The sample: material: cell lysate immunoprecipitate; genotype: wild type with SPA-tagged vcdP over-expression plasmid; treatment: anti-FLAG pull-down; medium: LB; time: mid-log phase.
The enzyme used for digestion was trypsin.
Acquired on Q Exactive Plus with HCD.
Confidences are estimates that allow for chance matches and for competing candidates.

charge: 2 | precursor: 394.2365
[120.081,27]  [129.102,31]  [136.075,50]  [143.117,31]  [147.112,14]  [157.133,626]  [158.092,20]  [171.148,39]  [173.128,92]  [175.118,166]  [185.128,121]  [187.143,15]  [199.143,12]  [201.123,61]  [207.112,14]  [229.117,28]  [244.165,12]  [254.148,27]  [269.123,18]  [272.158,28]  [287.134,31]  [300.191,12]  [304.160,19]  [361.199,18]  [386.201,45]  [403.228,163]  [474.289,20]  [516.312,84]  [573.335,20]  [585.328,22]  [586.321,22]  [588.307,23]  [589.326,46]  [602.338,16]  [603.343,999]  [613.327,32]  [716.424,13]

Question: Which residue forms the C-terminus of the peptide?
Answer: The residue is arginine (R).

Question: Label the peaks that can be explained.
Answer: 175.118 = y(1)+ +R | 304.160 = y(2)+ +E | 403.228 = y(3)+ +V | 516.312 = y(4)+ +I | 603.343 = y(5)+ +S | 716.424 = y(6)+ +I | 185.128 = b(2)+ +AI | 272.158 = b(3)+ +S | 158.092 = y(1)-NH3+ | 287.134 = y(2)-NH3+ | 386.201 = y(3)-NH3+ | 585.328 = y(5)-H2O+ | 586.321 = y(5)-NH3+ | 254.148 = b(3)-H2O+ | 157.133 = a(2)+ | 244.165 = a(3)+ | 173.128 = internal IS-CO | 201.123 = internal IS | 229.117 = internal VE | 300.191 = internal SIV

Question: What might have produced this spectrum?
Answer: AISIVER
Certainty: secure, 99%

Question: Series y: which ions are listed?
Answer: y1, y2, y3, y4, y5 and y6.